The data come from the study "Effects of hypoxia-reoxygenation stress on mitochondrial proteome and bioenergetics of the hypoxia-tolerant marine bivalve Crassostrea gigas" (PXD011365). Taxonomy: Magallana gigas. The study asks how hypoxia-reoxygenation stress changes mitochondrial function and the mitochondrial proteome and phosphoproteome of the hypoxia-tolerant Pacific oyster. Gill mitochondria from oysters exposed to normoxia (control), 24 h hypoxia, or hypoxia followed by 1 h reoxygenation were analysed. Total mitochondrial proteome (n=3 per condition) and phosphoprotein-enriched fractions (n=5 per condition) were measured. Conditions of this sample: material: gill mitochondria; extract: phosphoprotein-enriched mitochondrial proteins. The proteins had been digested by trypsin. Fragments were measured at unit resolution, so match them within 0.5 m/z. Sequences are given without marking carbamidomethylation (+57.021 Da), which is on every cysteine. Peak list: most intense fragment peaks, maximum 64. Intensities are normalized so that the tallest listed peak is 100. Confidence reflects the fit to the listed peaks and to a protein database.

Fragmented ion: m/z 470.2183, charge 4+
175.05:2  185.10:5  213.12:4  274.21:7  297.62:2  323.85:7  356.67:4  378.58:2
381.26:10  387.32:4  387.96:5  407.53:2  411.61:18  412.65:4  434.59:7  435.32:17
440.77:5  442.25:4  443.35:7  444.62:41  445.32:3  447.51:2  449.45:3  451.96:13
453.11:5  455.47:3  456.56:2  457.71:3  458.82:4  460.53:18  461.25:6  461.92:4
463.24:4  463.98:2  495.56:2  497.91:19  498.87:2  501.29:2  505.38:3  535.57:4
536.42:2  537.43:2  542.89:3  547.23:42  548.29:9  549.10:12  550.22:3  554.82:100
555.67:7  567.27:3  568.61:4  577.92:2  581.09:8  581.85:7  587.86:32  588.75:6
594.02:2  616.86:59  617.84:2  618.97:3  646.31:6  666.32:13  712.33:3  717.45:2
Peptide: HYHDHDVPCAVCLVR [99%]
Modified residues: only the fixed ones
Monoisotopic mass: 1876.8461 Da
Cleavages seen: 5 of 14
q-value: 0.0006
Annotated peaks:
175.05 y1
387.32 y3
547.23 y4
646.31 y5
717.45 y6
616.86 b10^2+
411.61 b10^3+
666.32 b11^2+
444.62 b11^3+
497.91 b12^3+
548.29 y4 M+1